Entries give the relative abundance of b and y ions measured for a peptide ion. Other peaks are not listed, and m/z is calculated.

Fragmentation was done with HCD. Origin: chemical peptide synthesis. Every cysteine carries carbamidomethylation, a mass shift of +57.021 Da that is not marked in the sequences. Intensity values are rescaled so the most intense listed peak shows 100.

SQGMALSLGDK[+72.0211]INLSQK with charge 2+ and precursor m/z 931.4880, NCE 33
147.113 = 84 [y1]
216.098 = 79 [b2]
273.119 = 100 [b3]
275.171 = 13 [y2]
362.203 = 55 [y3]
475.197 = 14 [b5]
475.287 = 14 [y4]
588.281 = 14 [b6]
589.330 = 66 [y5]
702.414 = 25 [y6]
902.531 = 28 [y7]
1017.557 = 23 [y8]
1074.579 = 96 [y9]
1187.663 = 38 [y10]
1274.695 = 63 [y11]
1387.779 = 33 [y12]
1458.816 = 19 [y13]

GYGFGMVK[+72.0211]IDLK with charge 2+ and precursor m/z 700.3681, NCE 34
147.113 = 23 [y1]
221.092 = 49 [b2]
260.197 = 38 [y2]
278.114 = 58 [b3]
375.224 = 30 [y3]
394.250 = 3 [y6++]
425.182 = 3 [b4]
459.770 = 2 [y7++]
482.203 = 2 [b5]
488.308 = 29 [y4]
613.244 = 2 [b6]
688.424 = 58 [y5]
787.492 = 46 [y6]
918.533 = 21 [y7]
975.554 = 100 [y8]
1122.623 = 15 [y9]
1179.644 = 38 [y10]

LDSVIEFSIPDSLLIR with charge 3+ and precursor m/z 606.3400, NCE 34
175.119 = 11 [y1]
229.118 = 6 [b2]
288.203 = 3 [y2]
316.150 = 6 [b3]
401.287 = 7 [y3]
407.245 = 77 [y7++]
415.219 = 8 [b4]
514.371 = 3 [y4]
528.303 = 3 [b5]
601.403 = 40 [y5]
657.345 = 3 [b6]
716.430 = 26 [y6]
804.414 = 2 [b7]
813.483 = 100 [y7]
926.567 = 3 [y8]
1013.599 = 4 [y9]
1160.667 = 1 [y10]
1289.710 = 1 [y11]

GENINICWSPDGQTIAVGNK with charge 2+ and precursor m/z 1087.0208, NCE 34
147.113 = 30 [y1]
187.071 = 50 [b2]
261.156 = 15 [y2]
301.114 = 100 [b3]
318.177 = 58 [y3]
414.198 = 19 [b4]
417.246 = 40 [y4]
488.283 = 90 [y5]
528.241 = 23 [b5]
601.367 = 20 [y6]
641.325 = 40 [b6]
702.414 = 22 [y7]
887.495 = 22 [y9]
1099.574 = 68 [y11]
1186.606 = 63 [y12]
1372.686 = 30 [y13]
1532.716 = 28 [y14]